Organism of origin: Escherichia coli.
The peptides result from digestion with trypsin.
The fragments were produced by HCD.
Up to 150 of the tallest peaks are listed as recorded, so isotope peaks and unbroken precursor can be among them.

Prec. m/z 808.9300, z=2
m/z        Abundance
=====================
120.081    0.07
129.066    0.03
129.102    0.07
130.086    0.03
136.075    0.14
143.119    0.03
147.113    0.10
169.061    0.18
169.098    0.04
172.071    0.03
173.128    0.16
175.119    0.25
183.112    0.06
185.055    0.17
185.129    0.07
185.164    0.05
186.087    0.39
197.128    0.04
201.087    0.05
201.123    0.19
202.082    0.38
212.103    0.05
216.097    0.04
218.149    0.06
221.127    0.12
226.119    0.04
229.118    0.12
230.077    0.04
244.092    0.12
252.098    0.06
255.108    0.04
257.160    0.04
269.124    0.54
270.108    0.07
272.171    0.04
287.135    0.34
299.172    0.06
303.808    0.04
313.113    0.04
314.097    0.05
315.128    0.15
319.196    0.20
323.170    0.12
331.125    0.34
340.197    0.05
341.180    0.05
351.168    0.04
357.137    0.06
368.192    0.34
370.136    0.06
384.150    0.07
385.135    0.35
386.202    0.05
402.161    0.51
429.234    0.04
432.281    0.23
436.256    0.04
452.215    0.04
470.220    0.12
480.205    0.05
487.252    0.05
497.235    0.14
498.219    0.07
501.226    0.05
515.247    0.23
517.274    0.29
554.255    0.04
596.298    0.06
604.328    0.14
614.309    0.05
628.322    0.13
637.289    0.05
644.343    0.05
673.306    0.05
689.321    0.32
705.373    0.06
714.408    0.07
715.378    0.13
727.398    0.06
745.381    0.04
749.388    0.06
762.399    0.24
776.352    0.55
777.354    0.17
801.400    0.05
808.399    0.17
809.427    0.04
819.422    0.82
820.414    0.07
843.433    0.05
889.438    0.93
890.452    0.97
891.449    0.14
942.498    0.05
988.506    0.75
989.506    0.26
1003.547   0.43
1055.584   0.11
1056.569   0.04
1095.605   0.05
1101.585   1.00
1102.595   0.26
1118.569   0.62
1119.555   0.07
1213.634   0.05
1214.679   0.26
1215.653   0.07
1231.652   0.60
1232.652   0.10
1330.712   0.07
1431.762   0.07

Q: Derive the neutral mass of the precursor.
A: Multiplying (m/z − 1.00728) by 2 gives a neutral mass of 1615.845 Da.

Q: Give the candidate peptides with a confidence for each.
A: GQTVLDLAGGTGDLTAK (high, 99%)

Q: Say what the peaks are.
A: 147.113 y1 +K, 218.149 y2 +A, 319.196 y3 +T, 432.281 y4 +L, 604.328 y6 +GD, 705.373 y7 +T, 762.399 y8 +G, 819.422 y9 +G, 890.452 y10 +A, 1003.547 y11 +L, 1118.569 y12 +D, 1231.652 y13 +L, 1330.712 y14 +V, 1431.762 y15 +T, 186.087 b2 +GQ, 287.135 b3 +T, 386.202 b4 +V, 614.309 b6 +LD, 727.398 b7 +L, 129.102 y1-H2O, 130.086 y1-NH3, 201.123 y2-NH3, 745.381 y8-NH3, 801.400 y9-H2O, 1213.634 y13-H2O, 169.061 b2-NH3, 269.124 b3-H2O, 270.108 b3-NH3, 368.192 b4-H2O, 596.298 b6-H2O, 129.066 internal-AG, 185.129 internal-LA, 216.097 internal-GGT, 229.118 internal-LD, 299.172 internal-LAGG, 331.125 internal-GTGD, 429.234 internal-TVLD, 891.449 y10 isotope, 1232.652 y13 isotope